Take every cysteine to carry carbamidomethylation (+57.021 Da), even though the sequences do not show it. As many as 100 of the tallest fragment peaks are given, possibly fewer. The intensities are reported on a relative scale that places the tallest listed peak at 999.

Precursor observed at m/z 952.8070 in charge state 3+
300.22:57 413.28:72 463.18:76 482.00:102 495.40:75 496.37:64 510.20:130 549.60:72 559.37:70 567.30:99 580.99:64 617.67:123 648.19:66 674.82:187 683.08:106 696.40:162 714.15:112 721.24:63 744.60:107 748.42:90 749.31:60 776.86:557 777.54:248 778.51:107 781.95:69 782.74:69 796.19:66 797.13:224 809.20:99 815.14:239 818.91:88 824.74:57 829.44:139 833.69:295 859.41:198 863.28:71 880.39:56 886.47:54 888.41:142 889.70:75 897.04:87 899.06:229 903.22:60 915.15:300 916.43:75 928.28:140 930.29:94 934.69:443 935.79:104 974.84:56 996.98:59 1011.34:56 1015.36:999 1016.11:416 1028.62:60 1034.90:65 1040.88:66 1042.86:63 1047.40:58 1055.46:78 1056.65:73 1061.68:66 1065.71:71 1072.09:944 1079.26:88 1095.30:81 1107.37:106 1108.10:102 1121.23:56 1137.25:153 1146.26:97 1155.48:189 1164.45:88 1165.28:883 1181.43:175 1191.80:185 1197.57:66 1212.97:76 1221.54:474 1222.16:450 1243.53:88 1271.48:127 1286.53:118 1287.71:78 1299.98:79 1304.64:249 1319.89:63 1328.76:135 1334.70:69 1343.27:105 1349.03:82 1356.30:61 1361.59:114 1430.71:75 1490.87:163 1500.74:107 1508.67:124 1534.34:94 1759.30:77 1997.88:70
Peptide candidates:
1) SIDVLDALSNYLGFNYEIYVAPDHK, confident, 99%
PTMs: none
Formula: C132H194N30O41
Protein match: Glutamate receptor ionotropic, delta-2 (Grid2, Q61625)
Residues: 471-495
Organism: Mus musculus
Order not shown by the fragments: S1-I2, S9-N10, N15-I18, Y19-V20, P22-K25
What each peak is: 567.30 [y5]; 829.44 [y7]; 674.82 [y11++]; 748.42 [y12++]; 776.86 [y13++]; 833.69 [y14++]; 915.15 [y15++]; 1015.36 [y17++]; 1072.09 [y18++]; 1107.37 [y19++]; 1165.28 [y20++]; 1221.54 [y21++]; 1271.48 [y22++]; 1328.76 [y23++]; 714.15 [b7]; 1028.62 [b10]; 1191.80 [b11]; 1304.64 [b12]; 1361.59 [b13]; 1508.67 [b14]; 1181.43 [b21++]; 510.20 [b5-H2O]; 696.40 [b7-H2O]

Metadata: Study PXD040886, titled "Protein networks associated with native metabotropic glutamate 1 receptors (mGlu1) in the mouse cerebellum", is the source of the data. Species: Mus musculus. The proteins had been digested by trypsin. Setup: LTQ Orbitrap, CID. Fragments were measured at unit resolution, so match them within 0.5 m/z.